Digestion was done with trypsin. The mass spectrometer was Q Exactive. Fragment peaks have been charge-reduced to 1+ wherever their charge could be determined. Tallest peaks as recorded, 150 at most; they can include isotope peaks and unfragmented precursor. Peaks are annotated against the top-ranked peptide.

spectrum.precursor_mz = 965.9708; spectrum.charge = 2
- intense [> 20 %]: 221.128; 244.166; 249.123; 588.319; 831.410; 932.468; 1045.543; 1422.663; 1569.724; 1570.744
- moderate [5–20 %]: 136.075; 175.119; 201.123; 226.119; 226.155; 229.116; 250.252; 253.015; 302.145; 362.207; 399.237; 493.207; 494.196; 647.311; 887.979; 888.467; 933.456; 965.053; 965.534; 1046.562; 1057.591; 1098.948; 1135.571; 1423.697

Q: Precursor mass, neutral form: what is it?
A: Result 1929.927 Da; calc: (m/z − 1.00728) × 2.

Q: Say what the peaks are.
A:
175.119  y1
831.410  y7
1045.543  y9
1422.663  y12
1569.724  y13
249.123  b2
362.207  b3
221.128  a2

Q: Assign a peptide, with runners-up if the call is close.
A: TFLFDDFLTGWGENLR (99%)